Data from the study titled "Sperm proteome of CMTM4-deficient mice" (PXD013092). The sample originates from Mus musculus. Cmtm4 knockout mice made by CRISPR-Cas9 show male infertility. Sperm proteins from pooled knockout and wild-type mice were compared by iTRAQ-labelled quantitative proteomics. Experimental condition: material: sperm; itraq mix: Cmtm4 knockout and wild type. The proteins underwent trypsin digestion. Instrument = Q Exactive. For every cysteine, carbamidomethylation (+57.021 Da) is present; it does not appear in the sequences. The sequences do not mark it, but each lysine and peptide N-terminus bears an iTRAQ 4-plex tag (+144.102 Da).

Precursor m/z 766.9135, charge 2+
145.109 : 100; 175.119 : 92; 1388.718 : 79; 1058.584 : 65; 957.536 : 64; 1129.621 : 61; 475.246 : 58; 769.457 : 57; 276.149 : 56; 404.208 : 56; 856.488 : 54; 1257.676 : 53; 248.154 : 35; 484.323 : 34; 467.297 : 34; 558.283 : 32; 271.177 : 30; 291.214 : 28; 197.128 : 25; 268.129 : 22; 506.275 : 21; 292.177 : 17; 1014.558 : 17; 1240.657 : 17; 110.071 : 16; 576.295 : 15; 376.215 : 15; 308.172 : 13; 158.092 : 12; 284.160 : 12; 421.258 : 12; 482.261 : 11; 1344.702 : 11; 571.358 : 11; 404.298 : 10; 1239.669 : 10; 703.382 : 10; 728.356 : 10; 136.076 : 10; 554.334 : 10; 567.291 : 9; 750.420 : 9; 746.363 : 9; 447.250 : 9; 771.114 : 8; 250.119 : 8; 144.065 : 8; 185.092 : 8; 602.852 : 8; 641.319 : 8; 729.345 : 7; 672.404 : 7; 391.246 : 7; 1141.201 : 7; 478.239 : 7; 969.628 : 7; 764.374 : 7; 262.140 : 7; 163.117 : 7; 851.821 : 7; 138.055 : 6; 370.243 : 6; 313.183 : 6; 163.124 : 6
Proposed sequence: MQATTSPTSPVIR (99%)
PTMs: only the fixed ones
Matched intensity: 72%
From protein: IQ domain-containing protein N (Iqcn, A0A1D5RMD1)
Protein's organism: Mus musculus
Residues whose order the peaks leave open: P10-I12
Identified fragments:
y1 175.119
y4 484.323
y5 571.358
y6 672.404
y7 769.457
y8 856.488
y9 957.536
y10 1058.584
y11 1129.621
y12 1257.676
b1 276.149
b2 404.208
b3 475.246
b4 576.295
b6 764.374
y1-NH3 158.092
y2-NH3 271.177
y3-NH3 370.243
y4-NH3 467.297
y5-NH3 554.334
y12-H2O 1239.669
y12-NH3 1240.657
b4-H2O 558.283
b6-H2O 746.363
a1 248.154
a2 376.215
a3 447.250
internal SP 185.092
internal PV 197.128
internal SPV 284.160
internal PTSPV 482.261
tag ion 145.109